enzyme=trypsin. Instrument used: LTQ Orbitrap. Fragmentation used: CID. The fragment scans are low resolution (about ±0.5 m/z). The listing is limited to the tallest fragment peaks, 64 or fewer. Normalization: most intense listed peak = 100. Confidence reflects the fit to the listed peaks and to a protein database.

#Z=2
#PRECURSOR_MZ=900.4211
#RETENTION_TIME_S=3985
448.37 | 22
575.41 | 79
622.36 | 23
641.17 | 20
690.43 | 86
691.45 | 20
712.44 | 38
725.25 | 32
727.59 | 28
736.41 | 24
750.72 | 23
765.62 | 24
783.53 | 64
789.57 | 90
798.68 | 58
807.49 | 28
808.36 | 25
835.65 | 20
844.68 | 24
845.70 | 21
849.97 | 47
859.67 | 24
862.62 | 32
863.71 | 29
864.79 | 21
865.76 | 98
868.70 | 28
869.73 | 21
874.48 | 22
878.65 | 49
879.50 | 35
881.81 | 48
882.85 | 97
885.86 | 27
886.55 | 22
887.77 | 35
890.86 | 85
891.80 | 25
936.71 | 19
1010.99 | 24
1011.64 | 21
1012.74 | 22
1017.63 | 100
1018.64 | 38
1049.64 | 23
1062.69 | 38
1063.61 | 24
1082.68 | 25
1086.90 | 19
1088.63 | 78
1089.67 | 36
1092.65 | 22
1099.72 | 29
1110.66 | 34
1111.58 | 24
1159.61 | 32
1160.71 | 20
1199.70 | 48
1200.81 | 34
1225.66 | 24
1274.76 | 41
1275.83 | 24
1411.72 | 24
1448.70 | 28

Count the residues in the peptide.
It contains 16 residues.

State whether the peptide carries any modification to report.
Yes, the peptide has propionamide on C4.

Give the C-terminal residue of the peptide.
R = arginine.

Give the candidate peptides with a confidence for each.
GFFC[+71.0371]DAALDVDGETLR [90%]

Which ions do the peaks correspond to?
{"y(9)": 1017.63, "y(7)": 789.57, "y(6)": 690.43, "y(5)": 575.41, "y(10)": 1088.63, "b(7)": 783.53, "y(14)²⁺": 798.68, "y(12)": 1274.76, "y(9) isotope": 1018.64, "b(6)": 712.44, "y(10) isotope": 1089.67, "b(10)": 1110.66, "y(13)²⁺": 725.25, "y(11)": 1159.61, "y(13)": 1448.70, "y(12) isotope": 1275.83, "b(13)": 1411.72, "b(11)": 1225.66, "b(10) isotope": 1111.58, "y(8)-H2O": 886.55, "b(10)-H2O": 1092.65, "b(9)": 1011.64, "y(6) isotope": 691.45, "y(11) isotope": 1160.71}

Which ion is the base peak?
That's y(9) at m/z 1017.63, in other words the last 9 residues (LDVDGETLR), charge 1+.

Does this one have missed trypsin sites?
Missed sites: 0.

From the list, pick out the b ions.
b6, b7, b9, b10, b11 and b13.